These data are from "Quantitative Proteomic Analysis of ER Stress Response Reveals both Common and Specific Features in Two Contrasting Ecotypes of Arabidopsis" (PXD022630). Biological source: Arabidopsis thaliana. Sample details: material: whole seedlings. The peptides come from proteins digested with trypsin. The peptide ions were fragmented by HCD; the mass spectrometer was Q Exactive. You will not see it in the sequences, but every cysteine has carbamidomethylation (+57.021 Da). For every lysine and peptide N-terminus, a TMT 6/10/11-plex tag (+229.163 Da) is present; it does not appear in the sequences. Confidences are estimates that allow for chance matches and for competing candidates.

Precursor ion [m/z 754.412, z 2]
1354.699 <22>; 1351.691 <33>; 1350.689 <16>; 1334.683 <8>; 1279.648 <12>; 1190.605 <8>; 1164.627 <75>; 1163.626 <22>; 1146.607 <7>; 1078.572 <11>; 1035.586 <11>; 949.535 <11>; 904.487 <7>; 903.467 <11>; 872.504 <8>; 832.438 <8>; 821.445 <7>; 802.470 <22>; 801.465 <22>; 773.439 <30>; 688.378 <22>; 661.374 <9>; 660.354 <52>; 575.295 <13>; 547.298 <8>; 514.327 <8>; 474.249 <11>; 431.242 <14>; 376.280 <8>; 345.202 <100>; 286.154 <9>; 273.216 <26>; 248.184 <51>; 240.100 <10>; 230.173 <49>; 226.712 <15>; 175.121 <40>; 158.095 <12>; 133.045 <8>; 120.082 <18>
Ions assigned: 175.121 [y1] | 431.242 [y3] | 1163.626 [y9] | 345.202 [b1] | 474.249 [b2] | 575.295 [b3] | 688.378 [b4] | 801.465 [b5] | 158.095 [y1-NH3] | 286.154 [y2-NH3] | 1146.607 [y9-NH3] | 547.298 [a3] | 120.082 [immonium F] | 230.173 [whole tag] | 802.470 [b5 isotope]
Sequence: N[+0.9840]ETILFEQQR
Estimated probability: 0.99
Runners-up: none
Mods: deamidation on N1
Formula: C63[13C]4H107N16[15N]O22
Share of listed intensity explained: 44%
Backbone bonds with an ion: 7 of 9
From protein: ATP synthase subunit b, chloroplastic (atpF, P56759)
Residues: 126-135
Species: Arabidopsis thaliana
Measured neutral mass: 1506.809 Da
Order not fixed by the main ion series: F6-E7